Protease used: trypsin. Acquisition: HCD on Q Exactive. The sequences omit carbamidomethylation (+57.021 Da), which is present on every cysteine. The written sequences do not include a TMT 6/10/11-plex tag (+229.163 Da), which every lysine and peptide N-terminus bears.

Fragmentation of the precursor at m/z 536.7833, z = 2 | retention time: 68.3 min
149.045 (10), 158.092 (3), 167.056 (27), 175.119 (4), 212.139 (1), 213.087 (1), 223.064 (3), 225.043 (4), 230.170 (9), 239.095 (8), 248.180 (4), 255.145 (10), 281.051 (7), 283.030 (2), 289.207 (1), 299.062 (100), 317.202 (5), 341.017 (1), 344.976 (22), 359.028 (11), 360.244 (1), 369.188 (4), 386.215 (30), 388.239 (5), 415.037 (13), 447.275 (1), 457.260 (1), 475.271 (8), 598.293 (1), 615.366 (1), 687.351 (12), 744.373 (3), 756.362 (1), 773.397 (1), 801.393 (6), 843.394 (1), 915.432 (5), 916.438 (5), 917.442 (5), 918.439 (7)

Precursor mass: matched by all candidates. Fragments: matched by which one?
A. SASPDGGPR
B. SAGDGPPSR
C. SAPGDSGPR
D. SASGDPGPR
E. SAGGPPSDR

Answer: A (SASPDGGPR). Matched b and y ions by option: 10 for A, 4 for B, 6 for C, 8 for D and 4 for E.

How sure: very high
Fragment assignments: 158.092 -> y1-NH3; 175.119 -> y1; 230.170 -> whole tag; 255.145 -> y2-NH3; 289.207 -> a1; 317.202 -> b1; 360.244 -> a2; 369.188 -> y4-NH3; 386.215 -> y4; 388.239 -> b2; 447.275 -> a3; 457.260 -> b3-H2O; 475.271 -> b3; 598.293 -> y6; 687.351 -> b5; 744.373 -> b6; 756.362 -> y8; 773.397 -> a7; 801.393 -> b7